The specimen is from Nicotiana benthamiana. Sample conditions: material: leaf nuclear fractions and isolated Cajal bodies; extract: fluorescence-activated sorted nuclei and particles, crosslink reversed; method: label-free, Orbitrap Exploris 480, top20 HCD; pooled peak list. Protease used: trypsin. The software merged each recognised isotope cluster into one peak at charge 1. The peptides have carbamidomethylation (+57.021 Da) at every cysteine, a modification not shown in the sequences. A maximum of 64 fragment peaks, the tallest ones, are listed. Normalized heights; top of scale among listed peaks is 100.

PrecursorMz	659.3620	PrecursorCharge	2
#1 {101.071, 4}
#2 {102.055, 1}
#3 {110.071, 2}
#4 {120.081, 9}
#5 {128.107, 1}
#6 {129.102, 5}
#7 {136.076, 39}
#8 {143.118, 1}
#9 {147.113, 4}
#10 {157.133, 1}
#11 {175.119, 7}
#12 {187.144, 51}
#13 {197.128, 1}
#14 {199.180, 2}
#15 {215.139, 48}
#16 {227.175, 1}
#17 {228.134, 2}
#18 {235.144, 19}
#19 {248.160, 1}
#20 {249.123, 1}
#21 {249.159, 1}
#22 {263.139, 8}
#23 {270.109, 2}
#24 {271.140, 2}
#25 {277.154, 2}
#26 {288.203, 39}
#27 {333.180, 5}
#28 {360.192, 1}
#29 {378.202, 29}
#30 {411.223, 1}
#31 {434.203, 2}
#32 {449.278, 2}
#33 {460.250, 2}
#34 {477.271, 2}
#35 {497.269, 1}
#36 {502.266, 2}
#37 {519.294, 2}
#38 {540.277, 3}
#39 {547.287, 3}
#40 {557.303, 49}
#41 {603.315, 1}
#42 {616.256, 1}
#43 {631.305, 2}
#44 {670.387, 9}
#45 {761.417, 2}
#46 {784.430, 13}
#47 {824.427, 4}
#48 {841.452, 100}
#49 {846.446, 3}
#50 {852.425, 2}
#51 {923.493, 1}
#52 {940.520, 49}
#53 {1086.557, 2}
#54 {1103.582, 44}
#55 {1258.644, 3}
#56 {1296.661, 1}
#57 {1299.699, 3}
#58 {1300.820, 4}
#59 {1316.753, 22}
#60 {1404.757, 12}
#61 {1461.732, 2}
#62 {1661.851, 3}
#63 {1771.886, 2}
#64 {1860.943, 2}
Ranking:
1. TIYVGNLPGDIR (confidence 60%)
2. TLYVGNLPGDIR (confidence 40%)
The I/L forms fit the peaks equally well.
Neutral mass: 1316.709 Da
Assigned peaks (best match):
y1 175.12
y2 288.20
y4 460.25
y5 557.30
y6 670.39
y7 784.43
y8 841.45
y9 940.52
y10 1103.58
b2 215.14
b3 378.20
b4 477.27
b7 761.42
y5-NH3 540.28
y8-NH3 824.43
y9-NH3 923.49
y10-NH3 1086.56
b2-H2O 197.13
b3-H2O 360.19
b6-NH3 631.31
a2 187.14
a4 449.28
int. NL 228.13
int. YV-CO 235.14
int. IY-CO 249.16
int. YV 263.14
int. PGD 270.11
int. VGN 271.14
int. IY 277.15
int. YVGN 434.20
Y immonium 136.08